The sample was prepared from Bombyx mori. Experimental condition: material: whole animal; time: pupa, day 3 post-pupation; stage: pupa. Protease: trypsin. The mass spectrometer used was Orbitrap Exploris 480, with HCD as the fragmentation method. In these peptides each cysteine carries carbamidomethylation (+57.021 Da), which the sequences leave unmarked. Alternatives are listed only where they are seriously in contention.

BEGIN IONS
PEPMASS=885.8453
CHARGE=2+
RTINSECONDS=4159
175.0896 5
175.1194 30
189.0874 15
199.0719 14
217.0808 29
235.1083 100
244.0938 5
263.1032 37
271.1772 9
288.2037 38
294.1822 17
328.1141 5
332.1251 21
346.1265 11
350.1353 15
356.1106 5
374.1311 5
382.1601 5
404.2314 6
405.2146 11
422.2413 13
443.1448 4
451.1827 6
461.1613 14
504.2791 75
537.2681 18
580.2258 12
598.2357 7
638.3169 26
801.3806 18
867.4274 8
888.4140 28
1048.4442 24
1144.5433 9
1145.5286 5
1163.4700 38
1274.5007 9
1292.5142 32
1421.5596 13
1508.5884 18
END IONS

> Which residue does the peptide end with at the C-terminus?
Residue: lysine (K).

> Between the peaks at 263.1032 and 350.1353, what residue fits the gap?
The observed gap, 87.0321, agrees with the residue mass of serine (S), 87.0320.

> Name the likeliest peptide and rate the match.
{"DFSEEDCSYTDQFK": "very strong, 99%"}

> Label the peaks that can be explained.
  235.1083 a2
  1163.4700 y9
  263.1032 b2
  1292.5142 y10
  217.0808 SE internal
  888.4140 y7
  638.3169 y5
  1048.4442 y8
  332.1251 b3-H2O
  801.3806 y6
  1508.5884 y12
  537.2681 y4
  294.1822 y2
  189.0874 SE-CO internal
  350.1353 b3
  199.0719 SE-H2O internal
  1421.5596 y11
  422.2413 y3
  346.1265 SEE internal
  405.2146 y3-NH3
  1274.5007 y10-H2O
  404.2314 y3-H2O
  244.0938 DQ internal
  328.1141 SEE-H2O internal

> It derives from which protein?
Lipocalin/cytosolic fatty-acid binding domain-containing protein (A0A8R2R486), residues 189 to 202.

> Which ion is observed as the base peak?
m/z 235.1083: a2, the first 2 residues (DF), charge 1+, minus CO.

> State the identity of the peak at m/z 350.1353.
What appears at m/z 350.1353 is b3, namely the first 3 residues (DFS), charge 1+.